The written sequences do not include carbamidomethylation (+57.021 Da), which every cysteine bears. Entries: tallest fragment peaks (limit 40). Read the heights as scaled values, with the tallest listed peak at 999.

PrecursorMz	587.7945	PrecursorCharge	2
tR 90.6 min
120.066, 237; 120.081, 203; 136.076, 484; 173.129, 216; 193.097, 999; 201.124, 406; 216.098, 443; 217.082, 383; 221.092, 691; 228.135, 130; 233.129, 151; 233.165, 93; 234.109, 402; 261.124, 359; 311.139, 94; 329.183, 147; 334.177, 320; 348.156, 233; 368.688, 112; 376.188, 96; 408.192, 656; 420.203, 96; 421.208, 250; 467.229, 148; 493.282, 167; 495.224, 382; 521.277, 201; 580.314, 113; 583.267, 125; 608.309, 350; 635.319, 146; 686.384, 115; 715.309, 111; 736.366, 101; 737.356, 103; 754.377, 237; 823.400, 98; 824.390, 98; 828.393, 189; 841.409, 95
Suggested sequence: GYISPYFINT
Confidence: 99%
Calculated monoisotopic mass: 1173.5706 Da
Intensity explained: 85%
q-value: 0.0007
Measured neutral mass: 1173.574 Da
Peptide ends: one end was not made by the enzyme
Fragment matches:
120.066 → y(1)
120.081 → immonium F
136.076 → immonium Y
173.129 → internal-IS-CO
193.097 → a(2)
201.124 → internal-IS
216.098 → y(2)-H2O
217.082 → y(2)-NH3
221.092 → b(2)
228.135 → internal-IN
233.129 → internal-PY-CO
234.109 → y(2)
261.124 → internal-PY
311.139 → internal-YF
329.183 → y(3)-H2O
334.177 → b(3)
348.156 → internal-SPY
408.192 → internal-PYF
421.208 → b(4)
495.224 → internal-SPYF
521.277 → internal-PYFI
635.319 → internal-PYFIN
736.366 → y(6)-H2O
737.356 → y(6)-NH3
754.377 → y(6)
823.400 → y(7)-H2O
824.390 → y(7)-NH3
828.393 → b(7)
841.409 → y(7)

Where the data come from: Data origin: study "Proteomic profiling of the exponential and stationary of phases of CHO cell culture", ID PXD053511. Organism(s): Cricetulus griseus. The sample: strain: CHO-K1GS (non-antibody producing); material: cell pellet; medium: CD FortiCHO with 4 mM L-glutamine; treatment: cycloheximide before harvest; dose: 100 µg/ml for 5 min; time: 96 h (exponential phase). The sample was digested using trypsin. Instrument: Orbitrap Eclipse (fragmentation by HCD).